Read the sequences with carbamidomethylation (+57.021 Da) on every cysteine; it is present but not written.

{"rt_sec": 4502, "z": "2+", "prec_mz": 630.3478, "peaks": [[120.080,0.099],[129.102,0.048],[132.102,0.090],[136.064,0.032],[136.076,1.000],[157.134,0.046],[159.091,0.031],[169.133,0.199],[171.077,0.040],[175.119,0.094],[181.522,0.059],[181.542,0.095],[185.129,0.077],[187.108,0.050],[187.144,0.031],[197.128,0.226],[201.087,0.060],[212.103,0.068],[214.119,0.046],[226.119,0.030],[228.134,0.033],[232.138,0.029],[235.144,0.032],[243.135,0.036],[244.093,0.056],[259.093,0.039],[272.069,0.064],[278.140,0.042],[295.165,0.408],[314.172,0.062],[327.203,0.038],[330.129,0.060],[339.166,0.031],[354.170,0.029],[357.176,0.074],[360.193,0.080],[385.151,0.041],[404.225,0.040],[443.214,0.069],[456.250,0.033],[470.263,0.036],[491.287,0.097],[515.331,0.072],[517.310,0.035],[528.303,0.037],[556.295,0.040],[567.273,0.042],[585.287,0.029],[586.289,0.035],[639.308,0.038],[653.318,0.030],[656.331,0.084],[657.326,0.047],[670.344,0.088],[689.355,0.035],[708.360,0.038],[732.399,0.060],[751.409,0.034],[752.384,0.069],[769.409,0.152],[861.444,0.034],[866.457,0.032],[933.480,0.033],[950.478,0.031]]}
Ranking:
1) LAEELNVPVYL (prob. 99%)
PTMs: none
Formula: C59H94N12O18
Calculated mass: 1258.6809 Da
Precursor mass error: +0.1 ppm
Intensity explained: 65%
Bond coverage: 9 of 10
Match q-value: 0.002
Observed mass: 1258.681 Da
Order not shown by the fragments: L1-A2
Labelled peaks:
- 132.102: y1
- 295.165: y2
- 491.287: y4
- 185.129: b2
- 314.172: b3
- 443.214: b4
- 556.295: b5
- 670.344: b6
- 769.409: b7
- 866.457: b8
- 653.318: b6-NH3
- 752.384: b7-NH3
- 157.134: a2
- 528.303: a5
- 169.133: int. VP-CO
- 197.128: int. VP
- 201.087: int. AE
- 214.119: int. NV
- 228.134: int. LN
- 243.135: int. EL
- 259.093: int. EE
- 327.203: int. LNV
- 330.129: int. AEE
- 339.166: int. ELN-H2O
- 357.176: int. ELN
- 360.193: int. PVY
- 136.076: imm. Y

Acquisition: The specimen is from Mus musculus. Enzymatic digestion was performed using trypsin. Fragmentation: HCD; instrument: LTQ Orbitrap Elite.